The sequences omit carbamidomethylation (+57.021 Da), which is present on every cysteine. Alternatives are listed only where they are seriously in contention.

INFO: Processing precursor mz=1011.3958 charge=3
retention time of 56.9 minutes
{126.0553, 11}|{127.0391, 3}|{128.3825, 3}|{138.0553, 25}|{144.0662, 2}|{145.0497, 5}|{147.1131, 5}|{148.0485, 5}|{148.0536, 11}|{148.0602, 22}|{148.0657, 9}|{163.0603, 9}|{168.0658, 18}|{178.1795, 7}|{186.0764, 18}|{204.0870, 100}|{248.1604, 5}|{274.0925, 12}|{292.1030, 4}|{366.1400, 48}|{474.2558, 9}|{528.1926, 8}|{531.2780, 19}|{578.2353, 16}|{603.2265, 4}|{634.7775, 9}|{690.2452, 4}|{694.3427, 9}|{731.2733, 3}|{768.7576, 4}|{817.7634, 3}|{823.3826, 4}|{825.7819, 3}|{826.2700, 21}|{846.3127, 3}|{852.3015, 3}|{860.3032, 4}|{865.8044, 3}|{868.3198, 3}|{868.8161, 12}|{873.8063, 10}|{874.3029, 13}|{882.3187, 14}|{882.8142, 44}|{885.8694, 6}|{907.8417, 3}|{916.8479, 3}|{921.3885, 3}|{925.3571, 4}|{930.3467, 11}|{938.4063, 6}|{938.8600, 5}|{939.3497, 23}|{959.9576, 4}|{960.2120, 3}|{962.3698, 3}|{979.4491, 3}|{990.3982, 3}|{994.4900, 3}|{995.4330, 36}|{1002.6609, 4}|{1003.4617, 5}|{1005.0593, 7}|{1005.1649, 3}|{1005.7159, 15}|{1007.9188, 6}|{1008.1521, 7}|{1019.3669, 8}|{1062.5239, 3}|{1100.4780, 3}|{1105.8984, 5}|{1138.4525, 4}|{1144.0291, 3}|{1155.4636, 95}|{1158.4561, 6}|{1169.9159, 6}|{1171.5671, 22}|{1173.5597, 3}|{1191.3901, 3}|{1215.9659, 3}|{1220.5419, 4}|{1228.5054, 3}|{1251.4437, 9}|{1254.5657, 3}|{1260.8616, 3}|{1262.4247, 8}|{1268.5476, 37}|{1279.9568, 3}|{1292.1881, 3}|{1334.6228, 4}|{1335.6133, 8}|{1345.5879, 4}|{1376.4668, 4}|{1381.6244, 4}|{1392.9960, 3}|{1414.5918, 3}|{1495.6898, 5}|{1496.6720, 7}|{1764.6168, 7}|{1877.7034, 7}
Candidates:
1. DKEDDGGEDDDANCN[Deamidated]LICGDEYGPETK: highly likely, 95%
Modified residues: deamidation on N15; Chemical formula: C119H178N32O57S2; Calculated monoisotopic mass: 3031.1455 Da; Precursor mass error: +6.6 ppm; Bonds covered: 18 of 26; Source protein: ATP-dependent RNA helicase A (Dhx9, O70133); Protein positions: 597-623; Organism: Mus musculus; Order not shown by the fragments: D1-D5, P24-E25
Matched peaks:
147.11 y1
248.16 y2
474.26 y4
531.28 y5
694.34 y6
823.38 y7
938.41 y8
995.43 y9
1155.46 y10
578.24 y10(2+)
1268.55 y11
634.78 y11(2+)
1381.62 y12
1496.67 y13
885.87 y15(2+)
921.39 y16(2+)
1158.46 y20(2+)
603.23 b5
846.31 b8
1191.39 b11
1262.42 b12
1376.47 b13
768.76 b14(2+)
826.27 b15(2+)
1764.62 b16
882.81 b16(2+)
1877.70 b17
939.35 b17(2+)
1019.37 b18(2+)
1169.92 b21(2+)
1251.44 b22(2+)
1279.96 b23(2+)
1393.00 b25(2+)
817.76 b15-NH3(2+)
873.81 b16-H2O(2+)
874.30 b16-NH3(2+)
930.35 b17-H2O(2+)
1005.72 precursor-NH3(3+)

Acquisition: Sample conditions: organism: Mus musculus; material: brain; treatment: untreated; extract: MAX glycopeptide enrichment. The digest was prepared with trypsin. Run on Orbitrap Fusion Lumos, fragmented with HCD.